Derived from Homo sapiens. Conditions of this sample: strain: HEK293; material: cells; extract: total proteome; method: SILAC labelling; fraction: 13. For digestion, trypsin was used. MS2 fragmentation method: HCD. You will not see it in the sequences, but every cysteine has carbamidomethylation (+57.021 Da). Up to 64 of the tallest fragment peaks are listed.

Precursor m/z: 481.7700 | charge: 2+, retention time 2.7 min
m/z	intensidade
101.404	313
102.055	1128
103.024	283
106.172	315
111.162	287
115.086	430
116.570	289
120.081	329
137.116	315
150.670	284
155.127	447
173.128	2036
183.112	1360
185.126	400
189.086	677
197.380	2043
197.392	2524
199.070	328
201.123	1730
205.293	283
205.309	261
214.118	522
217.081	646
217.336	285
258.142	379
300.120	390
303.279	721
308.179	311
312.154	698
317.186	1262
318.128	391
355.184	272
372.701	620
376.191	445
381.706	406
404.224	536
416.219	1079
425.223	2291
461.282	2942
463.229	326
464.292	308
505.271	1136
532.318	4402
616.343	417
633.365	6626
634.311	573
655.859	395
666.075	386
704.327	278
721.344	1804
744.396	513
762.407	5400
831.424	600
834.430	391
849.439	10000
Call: ISETAGTRK
Assignment confidence: 0.90
Mods: none
Elemental formula: C39H71N13O15
Share of listed intensity explained: 72%
Bonds covered: 5 of 8
From protein: NGFI-A-binding protein 2 (NAB2, Q15742)
Position in protein: 130-138
Species: Homo sapiens
Identified fragments: 102.055 imm E, 173.128 a2, 183.112 b2-H2O, 189.086 internal SE-CO, 199.070 internal SE-H2O, 201.123 b2, 217.081 internal SE, 300.120 internal SET-H2O, 308.179 y6-H2O^2, 312.154 b3-H2O, 317.186 y6^2, 318.128 internal SET, 372.701 y7-H2O^2, 381.706 y7^2, 416.219 y8-H2O^2, 425.223 y8^2, 461.282 y4, 532.318 y5, 616.343 y6-NH3, 633.365 y6, 744.396 y7-H2O, 762.407 y7, 831.424 y8-H2O, 849.439 y8